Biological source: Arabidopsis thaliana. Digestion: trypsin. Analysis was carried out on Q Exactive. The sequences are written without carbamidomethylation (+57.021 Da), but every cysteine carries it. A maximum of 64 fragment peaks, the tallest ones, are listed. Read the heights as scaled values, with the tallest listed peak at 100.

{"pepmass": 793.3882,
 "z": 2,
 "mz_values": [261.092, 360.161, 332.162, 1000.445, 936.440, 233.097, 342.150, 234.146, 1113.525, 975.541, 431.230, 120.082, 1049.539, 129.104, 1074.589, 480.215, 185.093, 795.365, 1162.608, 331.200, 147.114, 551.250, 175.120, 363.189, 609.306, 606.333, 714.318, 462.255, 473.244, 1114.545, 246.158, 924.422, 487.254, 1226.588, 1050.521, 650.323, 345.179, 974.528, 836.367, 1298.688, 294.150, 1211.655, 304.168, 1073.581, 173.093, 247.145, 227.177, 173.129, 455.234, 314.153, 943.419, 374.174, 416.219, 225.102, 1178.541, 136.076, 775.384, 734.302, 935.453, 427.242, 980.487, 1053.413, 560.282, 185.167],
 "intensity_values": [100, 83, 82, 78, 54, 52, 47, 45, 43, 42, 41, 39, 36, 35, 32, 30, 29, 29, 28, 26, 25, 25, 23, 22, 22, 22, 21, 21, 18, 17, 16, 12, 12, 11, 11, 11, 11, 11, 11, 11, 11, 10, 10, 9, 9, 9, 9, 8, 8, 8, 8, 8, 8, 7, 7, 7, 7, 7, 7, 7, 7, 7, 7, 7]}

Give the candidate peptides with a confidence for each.
EMVILGTQYAGEM(ox)K
Confidence: secure, 99%
Could also be: n/a

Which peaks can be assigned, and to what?
147.114 = y1, 294.150 = y2, 480.215 = y4, 551.250 = y5, 714.318 = y6, 943.419 = y8, 1000.445 = y9, 1113.525 = y10, 261.092 = b2, 360.161 = b3, 473.244 = b4, 129.104 = y1-H2O, 416.219 = y4-CH4SO, 487.254 = y5-CH4SO, 342.150 = b3-H2O, 455.234 = b4-H2O, 233.097 = a2, 332.162 = a3, 227.177 = IL internal, 136.076 = immonium Y